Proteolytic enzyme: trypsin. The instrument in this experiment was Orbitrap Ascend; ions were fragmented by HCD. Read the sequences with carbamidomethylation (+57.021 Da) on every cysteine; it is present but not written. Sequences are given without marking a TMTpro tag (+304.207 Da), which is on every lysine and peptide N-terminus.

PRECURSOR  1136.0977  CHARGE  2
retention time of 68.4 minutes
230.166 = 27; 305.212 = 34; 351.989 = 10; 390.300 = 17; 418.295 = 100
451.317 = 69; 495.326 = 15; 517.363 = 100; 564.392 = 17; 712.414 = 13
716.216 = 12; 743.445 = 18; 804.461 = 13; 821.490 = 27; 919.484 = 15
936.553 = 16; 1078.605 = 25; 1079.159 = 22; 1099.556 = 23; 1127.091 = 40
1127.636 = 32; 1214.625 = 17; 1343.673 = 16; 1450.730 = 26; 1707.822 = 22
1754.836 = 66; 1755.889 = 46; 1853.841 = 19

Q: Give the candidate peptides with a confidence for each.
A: IVPEWQDYDQEIK (99%)

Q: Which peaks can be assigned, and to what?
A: {"451.32": "y1", "564.39": "y2", "821.49": "y4", "1214.63": "y7", "1754.84": "y11", "418.30": "b1", "517.36": "b2", "743.45": "b4", "1450.73": "b9", "1707.82": "b11", "804.46": "y4-17", "919.48": "y5-17", "390.30": "a1", "1127.09": "precursor-18^2", "305.21": "cleaved tag"}

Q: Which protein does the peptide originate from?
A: UDP-glucose:glycoprotein glucosyltransferase 1 (UGGT1, Q9NYU2, Homo sapiens), residues 1509 to 1521 (shared; other genes: 1).

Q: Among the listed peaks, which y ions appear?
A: y1, y2, y4, y7 and y11.